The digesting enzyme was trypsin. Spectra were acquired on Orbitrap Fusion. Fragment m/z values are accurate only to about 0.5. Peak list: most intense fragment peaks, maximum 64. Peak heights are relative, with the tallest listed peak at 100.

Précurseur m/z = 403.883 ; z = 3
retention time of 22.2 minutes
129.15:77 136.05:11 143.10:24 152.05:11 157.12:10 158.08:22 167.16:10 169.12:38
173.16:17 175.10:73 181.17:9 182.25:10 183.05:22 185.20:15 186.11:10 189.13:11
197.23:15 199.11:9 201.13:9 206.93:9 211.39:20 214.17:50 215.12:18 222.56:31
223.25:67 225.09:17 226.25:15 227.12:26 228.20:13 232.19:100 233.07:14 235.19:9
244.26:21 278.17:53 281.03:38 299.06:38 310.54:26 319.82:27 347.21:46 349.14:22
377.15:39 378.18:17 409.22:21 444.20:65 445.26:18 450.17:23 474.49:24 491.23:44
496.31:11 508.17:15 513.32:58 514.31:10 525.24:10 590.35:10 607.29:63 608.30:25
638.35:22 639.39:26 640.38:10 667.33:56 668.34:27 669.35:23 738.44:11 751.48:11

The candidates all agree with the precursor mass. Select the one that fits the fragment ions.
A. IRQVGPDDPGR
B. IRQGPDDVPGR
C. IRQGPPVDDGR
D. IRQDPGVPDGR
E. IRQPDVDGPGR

Candidate D, IRQDPGVPDGR. Matched fragment ions of the b and y series: 6 for A, 7 for B, 7 for C, 9 for D and 3 for E.

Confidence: firm, 99%
Identified fragments: y1 at 175.10; y2 at 232.19; y3 at 347.21; y4 at 444.20; y7^2 at 349.14; b4 at 513.32; b6 at 667.33; y1-H2O at 157.12; y1-NH3 at 158.08; y2-H2O at 214.17; b4-NH3 at 496.31; y4 isotope at 445.26; b4 isotope at 514.31; b6 isotope at 668.34